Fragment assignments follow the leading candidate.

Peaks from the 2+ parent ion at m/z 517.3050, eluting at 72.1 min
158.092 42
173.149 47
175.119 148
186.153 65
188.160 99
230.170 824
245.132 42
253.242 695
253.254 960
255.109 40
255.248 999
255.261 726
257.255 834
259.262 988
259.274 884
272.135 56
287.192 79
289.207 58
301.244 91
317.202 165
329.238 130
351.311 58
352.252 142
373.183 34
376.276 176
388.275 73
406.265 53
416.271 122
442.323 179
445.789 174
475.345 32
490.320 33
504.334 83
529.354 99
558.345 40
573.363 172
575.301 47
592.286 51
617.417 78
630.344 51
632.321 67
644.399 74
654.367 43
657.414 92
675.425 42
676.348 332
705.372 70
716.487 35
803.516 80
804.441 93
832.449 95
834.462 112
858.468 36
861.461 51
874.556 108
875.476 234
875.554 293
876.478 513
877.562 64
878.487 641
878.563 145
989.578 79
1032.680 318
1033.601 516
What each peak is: 175.119: y_1; 592.286: y_5; 705.372: y_6; 329.238: b_1; 442.323: b_2; 573.363: b_3; 644.399: b_4; 158.092: y_1-NH3; 272.135: y_2-NH3; 373.183: y_3-NH3; 301.244: a_1; 1033.601: p; 230.170: cleaved tag
Match: [TMT6plex]-VIMATNR
Conf.: 0.45
Other possibilities: [TMT6plex]-VLMATNR (confidence 0.45)
Neutral mass: 1032.595 Da

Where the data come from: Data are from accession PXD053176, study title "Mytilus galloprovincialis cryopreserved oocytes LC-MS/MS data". Origin (species): Mytilus galloprovincialis. Experimental condition: material: oocytes; multiplexed conditions: seawater control, DMSO 1.5 M, ethylene glycol 1.5 M, each cryoprotectant with flash freezing or monitored slow freezing; fraction: 6. The proteins underwent trypsin digestion. MS instrument: LTQ Orbitrap Elite.